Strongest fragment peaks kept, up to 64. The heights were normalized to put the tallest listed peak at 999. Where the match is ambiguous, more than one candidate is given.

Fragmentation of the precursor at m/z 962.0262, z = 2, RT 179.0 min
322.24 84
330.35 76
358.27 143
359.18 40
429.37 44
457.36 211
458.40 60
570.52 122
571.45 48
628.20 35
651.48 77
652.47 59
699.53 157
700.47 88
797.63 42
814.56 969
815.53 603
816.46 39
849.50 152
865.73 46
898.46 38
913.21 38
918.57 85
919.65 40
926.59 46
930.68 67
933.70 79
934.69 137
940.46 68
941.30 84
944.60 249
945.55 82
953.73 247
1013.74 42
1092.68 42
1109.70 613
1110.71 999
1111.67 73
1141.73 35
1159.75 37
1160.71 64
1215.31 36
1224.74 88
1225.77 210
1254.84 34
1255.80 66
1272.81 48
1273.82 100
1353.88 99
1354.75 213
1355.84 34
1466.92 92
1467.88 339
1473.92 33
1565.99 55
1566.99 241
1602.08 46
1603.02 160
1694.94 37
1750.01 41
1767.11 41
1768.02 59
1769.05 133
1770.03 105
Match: (tmt)-QVLEDFPTISLEFR
Confidence: very high
Calculated mass: 1922.0352 Da; Bond coverage: 8 of 13; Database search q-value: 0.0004; Order taken from the database: F6-T8, S10-E12, F13-R14
Peaks accounted for:
322.24	y2
330.35	a1
358.27	b1
359.18	b1+i
429.37	a2
457.36	b2
458.40	b2+i
570.52	b3
571.45	b3+i
651.48	y5
699.53	b4
700.47	b4+i
797.63	b5-NH3
814.56	b5
815.53	b5+i
933.70	a6
944.60	b6-NH3
1092.68	y9-NH3
1109.70	y9
1141.73	b8-H2O
1159.75	b8
1224.74	y10
1254.84	b9-H2O
1255.80	b9-NH3
1272.81	b9
1353.88	y11
1466.92	y12
1565.99	y13
1602.08	b12

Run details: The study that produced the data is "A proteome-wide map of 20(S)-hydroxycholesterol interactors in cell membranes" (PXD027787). The sample is from Mus musculus. Sample details: strain: NIH3T3; material: cell lysate; extract: biotinylated 20(S)-hydroxycholesterol probe pulldown; method: TMT10plex labelling, real-time search. The digest was prepared with trypsin. Tandem mass spectra were obtained by CID. Fragment masses are of low resolution, good to about 0.5 m/z.